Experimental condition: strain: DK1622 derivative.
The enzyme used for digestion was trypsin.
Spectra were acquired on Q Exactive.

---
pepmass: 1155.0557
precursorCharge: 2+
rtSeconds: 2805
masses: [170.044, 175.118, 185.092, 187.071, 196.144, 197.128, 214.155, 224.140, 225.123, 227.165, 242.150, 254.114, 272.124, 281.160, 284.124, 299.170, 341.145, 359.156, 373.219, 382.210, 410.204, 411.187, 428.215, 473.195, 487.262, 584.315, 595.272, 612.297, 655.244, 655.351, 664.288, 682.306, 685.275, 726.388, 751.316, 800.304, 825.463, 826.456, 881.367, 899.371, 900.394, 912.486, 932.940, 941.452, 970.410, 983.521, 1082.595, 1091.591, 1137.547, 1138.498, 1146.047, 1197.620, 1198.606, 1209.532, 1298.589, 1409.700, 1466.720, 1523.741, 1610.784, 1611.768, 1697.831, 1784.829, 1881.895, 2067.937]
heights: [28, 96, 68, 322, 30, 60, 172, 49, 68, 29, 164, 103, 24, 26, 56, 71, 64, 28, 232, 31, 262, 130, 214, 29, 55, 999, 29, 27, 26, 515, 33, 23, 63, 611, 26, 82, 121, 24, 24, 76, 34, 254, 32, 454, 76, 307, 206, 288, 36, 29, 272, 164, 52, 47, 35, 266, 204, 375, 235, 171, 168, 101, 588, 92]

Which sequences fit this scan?
QLGEPSSSGGPDDVASVAAPNPTR
Reliability: almost certain

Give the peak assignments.
mz,ion
175.118,y1 +R
373.219,y3 +PT
487.262,y4 +N
584.315,y5 +P
655.351,y6 +A
726.388,y7 +A
825.463,y8 +V
912.486,y9 +S
983.521,y10 +A
1082.595,y11 +V
1197.620,y12 +D
1409.700,y14 +PD
1466.720,y15 +G
1523.741,y16 +G
1610.784,y17 +S
1784.829,y19 +SS
1881.895,y20 +P
941.452,y20++
2067.937,y22 +GE
242.150,b2 +QL
299.170,b3 +G
428.215,b4 +E
612.297,b6 +PS
900.394,b10
932.940,y20-NH3++
224.140,b2-H2O
225.123,b2-NH3
281.160,b3-H2O
410.204,b4-H2O
411.187,b4-NH3
595.272,b6-NH3
682.306,b7-NH3
214.155,a2
1146.047,prec-H2O++
185.092,internal PS
187.071,internal GE
254.114,internal PSS-H2O
272.124,internal PSS
284.124,internal GEP
359.156,internal PSSS
473.195,internal PSSSGG

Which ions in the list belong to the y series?
y1, y3, y4, y5, y6, y7, y8, y9, y10, y11, y12, y14, y15, y16, y17, y19, y20 and y22.